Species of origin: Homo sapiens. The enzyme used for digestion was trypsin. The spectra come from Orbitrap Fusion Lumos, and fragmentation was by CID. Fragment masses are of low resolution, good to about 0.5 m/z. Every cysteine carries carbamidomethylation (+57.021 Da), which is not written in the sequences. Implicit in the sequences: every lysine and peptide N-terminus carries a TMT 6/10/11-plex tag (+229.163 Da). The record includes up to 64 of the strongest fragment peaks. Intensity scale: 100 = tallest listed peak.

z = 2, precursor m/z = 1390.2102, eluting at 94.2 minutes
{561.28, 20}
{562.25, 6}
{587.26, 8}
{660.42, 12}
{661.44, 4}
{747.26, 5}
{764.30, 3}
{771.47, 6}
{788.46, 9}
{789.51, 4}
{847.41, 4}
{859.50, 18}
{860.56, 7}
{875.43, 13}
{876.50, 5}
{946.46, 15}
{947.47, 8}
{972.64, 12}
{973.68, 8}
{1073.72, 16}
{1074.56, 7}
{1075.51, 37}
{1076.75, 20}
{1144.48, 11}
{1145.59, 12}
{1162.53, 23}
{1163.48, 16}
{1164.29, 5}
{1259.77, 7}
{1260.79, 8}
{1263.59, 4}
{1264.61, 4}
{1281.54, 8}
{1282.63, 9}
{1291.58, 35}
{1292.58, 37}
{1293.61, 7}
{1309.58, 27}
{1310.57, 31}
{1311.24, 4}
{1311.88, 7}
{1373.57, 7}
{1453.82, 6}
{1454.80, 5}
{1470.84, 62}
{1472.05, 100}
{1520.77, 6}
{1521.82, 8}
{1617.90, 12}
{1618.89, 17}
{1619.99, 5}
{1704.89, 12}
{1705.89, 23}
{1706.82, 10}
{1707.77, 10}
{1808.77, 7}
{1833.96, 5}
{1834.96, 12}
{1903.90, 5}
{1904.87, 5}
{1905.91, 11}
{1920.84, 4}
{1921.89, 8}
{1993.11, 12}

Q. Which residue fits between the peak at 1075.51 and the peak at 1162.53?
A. Gap 87.02: serine (S), residue mass 87.03.

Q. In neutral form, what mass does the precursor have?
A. Result 2778.406 Da; calc: (m/z − 1.00728) × 2.

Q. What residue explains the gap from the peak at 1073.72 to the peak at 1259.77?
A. The gap amounts to 186.05; the matching residue is tryptophan (W) at residue mass 186.08.

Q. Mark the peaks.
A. y3 +GQK 561.28, y4 +V 660.42, y5 +Q 788.46, y6 +A 859.50, y7 +L 972.64, y8 +T 1073.72, y9 +W 1259.77, y11 +PN 1470.84, y12 +F 1617.90, y13 +S 1704.89, y14 +E 1833.96, b3 +DIE 587.26, b4 +C 747.26, b5 +Q 875.43, b6 +A 946.46, b7 +E 1075.51, b8 +S 1162.53, b9 +F 1309.58, b11 +PN 1520.77, b12 +W 1706.82, b14 +TL 1920.84, y5-NH3 771.47, y11-NH3 1453.82, b8-H2O 1144.48, b8-NH3 1145.59, b9-H2O 1291.58, b9-NH3 1292.58, b14-NH3 1903.90, a5 847.41, a9 1281.54, y3 13C 562.25, y4 13C 661.44, y5 13C 789.51, y6 13C 860.56, b5 13C 876.50, b6 13C 947.47, y7 13C 973.68, y8 13C 1074.56, b8 13C 1163.48, b9-NH3 13C 1293.61, y11-NH3 13C 1454.80, b12 13C 1707.77, b14-NH3 13C 1904.87

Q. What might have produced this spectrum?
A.
1) DIECQAESFPNWTLAQVGQK (0.99)

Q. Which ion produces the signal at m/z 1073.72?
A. m/z 1073.72 represents y8, namely the last 8 residues (TLAQVGQK), charge 1+.